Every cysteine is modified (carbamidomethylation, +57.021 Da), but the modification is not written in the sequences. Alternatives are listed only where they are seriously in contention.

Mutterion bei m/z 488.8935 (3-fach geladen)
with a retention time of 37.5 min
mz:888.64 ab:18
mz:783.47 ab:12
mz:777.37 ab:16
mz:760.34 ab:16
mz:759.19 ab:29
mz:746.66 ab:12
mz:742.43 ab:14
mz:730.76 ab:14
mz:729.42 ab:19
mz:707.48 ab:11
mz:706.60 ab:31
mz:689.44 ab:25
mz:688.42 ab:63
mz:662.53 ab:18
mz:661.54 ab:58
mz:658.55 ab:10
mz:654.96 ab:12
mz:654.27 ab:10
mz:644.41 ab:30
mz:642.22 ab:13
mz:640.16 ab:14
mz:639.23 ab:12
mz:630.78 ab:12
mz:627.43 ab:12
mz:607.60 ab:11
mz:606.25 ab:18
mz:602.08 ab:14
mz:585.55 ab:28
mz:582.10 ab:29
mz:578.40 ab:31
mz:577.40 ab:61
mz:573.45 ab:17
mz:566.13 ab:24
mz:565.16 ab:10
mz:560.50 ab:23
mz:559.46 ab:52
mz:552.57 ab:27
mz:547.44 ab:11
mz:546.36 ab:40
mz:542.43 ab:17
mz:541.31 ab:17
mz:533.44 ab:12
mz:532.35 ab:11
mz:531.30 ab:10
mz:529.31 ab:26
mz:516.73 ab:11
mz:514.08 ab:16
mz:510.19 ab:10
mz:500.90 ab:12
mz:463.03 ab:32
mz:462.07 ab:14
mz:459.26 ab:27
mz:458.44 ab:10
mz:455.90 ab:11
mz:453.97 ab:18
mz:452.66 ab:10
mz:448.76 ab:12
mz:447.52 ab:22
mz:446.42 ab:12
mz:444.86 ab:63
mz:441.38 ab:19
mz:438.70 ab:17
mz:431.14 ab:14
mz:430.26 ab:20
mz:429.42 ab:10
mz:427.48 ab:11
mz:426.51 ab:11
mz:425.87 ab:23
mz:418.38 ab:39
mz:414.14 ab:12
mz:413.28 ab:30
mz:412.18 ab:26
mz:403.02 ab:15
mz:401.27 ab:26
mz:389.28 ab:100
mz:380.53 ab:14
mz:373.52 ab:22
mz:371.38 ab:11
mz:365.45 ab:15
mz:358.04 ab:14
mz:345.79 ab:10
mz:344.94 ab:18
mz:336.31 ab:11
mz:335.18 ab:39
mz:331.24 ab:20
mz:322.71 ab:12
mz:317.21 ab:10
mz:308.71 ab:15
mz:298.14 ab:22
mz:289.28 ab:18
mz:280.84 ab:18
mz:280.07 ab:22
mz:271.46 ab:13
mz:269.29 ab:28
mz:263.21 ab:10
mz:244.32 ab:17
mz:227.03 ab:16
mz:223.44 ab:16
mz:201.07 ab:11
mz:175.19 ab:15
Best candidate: RSWEEAENKCR
Confidence: 99%
Calculated monoisotopic mass: 1463.6576 Da
Mass error: +0.8 ppm
Intensity explained: 32%
Cleavages seen: 9 of 10
Protein match: Brevican core protein (BCAN, Q28062)
Location: 708-718
Neutral mass: 1463.659 Da
Stretches of unproven order: N8-K9
Fragment annotation: 175.19 y_1; 244.32 b_2; 335.18 y_2; 344.94 b_5²⁺ or y_5-H2O²⁺; 389.28 y_6²⁺; 413.28 b_3-NH3; 414.14 b_3-NH3 iso1; 430.26 b_3; 444.86 b_7²⁺; 453.97 y_7²⁺; 559.46 b_4; 560.50 b_4 iso1; 566.13 b_9²⁺; 577.40 y_4; 654.96 y_10²⁺; 688.42 b_5; 689.44 b_5 iso1; 706.60 y_5; 707.48 y_5 iso1; 777.37 y_6

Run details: In terms of species, the sample is from Bos taurus. The sample: material: brain cortex; health: healthy; treatment: adult (7-12 years). Digestion protease: trypsin. Run on LTQ Orbitrap, fragmented with CID. Fragment masses are of low resolution, good to about 0.5 m/z.